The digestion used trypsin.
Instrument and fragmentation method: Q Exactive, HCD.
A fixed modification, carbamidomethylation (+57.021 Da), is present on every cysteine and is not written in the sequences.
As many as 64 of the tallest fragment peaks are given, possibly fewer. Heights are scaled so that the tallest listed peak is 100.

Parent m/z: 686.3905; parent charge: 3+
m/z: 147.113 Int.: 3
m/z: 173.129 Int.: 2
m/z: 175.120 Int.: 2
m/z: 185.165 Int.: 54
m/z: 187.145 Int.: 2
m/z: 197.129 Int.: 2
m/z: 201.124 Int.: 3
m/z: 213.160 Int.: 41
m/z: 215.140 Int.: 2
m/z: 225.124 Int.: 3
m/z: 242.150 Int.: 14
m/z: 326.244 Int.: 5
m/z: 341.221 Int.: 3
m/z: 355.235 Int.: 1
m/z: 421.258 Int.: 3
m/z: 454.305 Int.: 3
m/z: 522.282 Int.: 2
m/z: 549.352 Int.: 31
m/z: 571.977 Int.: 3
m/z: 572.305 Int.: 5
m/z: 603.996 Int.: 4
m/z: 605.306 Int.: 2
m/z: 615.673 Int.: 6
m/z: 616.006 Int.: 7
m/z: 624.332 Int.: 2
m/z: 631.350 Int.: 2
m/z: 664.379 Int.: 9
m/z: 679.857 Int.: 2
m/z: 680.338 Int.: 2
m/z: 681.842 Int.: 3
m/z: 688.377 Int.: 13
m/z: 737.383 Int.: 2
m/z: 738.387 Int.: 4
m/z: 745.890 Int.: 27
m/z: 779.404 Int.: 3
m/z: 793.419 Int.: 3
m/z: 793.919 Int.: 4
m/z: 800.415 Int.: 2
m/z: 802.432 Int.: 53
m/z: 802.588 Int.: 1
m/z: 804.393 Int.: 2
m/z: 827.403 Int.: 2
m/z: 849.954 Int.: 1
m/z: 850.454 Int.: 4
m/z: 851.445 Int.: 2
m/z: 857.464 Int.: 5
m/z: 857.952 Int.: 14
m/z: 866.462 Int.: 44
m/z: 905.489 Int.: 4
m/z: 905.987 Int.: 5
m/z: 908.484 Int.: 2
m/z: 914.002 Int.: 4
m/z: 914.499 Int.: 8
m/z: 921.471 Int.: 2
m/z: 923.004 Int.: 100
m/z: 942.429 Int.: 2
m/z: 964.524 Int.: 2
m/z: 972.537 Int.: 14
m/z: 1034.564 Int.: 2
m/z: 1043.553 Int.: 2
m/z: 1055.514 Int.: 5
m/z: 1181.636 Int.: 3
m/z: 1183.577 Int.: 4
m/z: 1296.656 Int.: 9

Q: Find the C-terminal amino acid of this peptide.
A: The residue is lysine (K).

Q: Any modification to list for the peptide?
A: No, none.

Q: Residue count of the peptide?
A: 18 amino acid residues.

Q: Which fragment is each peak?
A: y1 +K at 147.113, y4 +FRV at 549.352, y5 +D at 664.379, y6 +D at 779.404, y9 +LAA at 1034.564, y11^2 +AR at 631.350, y12^2 +N at 688.377, y13^2 +D at 745.890, y14^2 +I at 802.432, y15^2 +Q at 866.462, y16^2 +L at 923.004, y16^3 at 615.673, y17^2 +V at 972.537, b2 +IV at 213.160, b3 +L at 326.244, b4 +Q at 454.305, y12-NH3^2 at 679.857, y13-NH3^2 at 737.383, y14-NH3^2 at 793.919, y15-H2O^2 at 857.464, y15-NH3^2 at 857.952, y16-H2O^2 at 914.002, y16-NH3^2 at 914.499, a2 at 185.165, internal-LQ at 242.150, internal-VLQ at 341.221, internal-LQI at 355.235, y16^3 13C at 616.006

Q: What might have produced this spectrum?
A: IVLQIDNARLAADDFRVK
Probability correct: 0.99